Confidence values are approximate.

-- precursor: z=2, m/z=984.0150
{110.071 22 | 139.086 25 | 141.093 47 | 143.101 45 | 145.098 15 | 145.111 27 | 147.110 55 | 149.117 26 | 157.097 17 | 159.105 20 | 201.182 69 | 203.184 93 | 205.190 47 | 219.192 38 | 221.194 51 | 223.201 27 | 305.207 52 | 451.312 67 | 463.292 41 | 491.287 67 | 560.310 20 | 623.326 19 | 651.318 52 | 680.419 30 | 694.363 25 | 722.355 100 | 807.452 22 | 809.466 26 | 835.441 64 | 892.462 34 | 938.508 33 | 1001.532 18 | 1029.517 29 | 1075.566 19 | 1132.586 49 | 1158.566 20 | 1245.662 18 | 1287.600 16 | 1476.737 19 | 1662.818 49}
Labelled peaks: 110.071 [imm(H)] | 451.312 [y1] | 463.292 [a1] | 491.287 [b1] | 623.326 [a2] | 651.318 [b2] | 680.419 [y3] | 694.363 [a3] | 722.355 [b3] | 809.466 [y4] | 835.441 [b4] | 892.462 [b5] | 938.508 [y5] | 1029.517 [b6] | 1075.566 [y6] | 1132.586 [y7] | 1158.566 [b7] | 1245.662 [y8] | 1287.600 [b8] | 1476.737 [y10]
Interpretation: [iTRAQ8plex]-WC[Carbamidomethyl]AIGHEETQK[iTRAQ8plex] (prob. 0.99)
Modified residues: an iTRAQ 8-plex tag on the N-terminus, carbamidomethylation on C2 and an iTRAQ 8-plex tag on K11; Theoretical neutral mass: 1966.0192 Da; Explained intensity: 50%; Bond coverage: 9 of 10; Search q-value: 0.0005; Measured neutral mass: 1966.015 Da; Stretches of unproven order: T9-Q10

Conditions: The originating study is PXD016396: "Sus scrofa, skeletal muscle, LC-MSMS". Sample origin: Sus scrofa domesticus. Recorded for this sample: run type: fraction series; strain: Duroc x Landrace x Large White crossbred; material: longissimus dorsi skeletal muscle; multiplexed diets: control (1.31% lysine), lysine deficiency (0.83% lysine), lysine rescue, pooled reference; fraction: 10. Digested with trypsin. MS/MS on Orbitrap Fusion, fragmentation by HCD.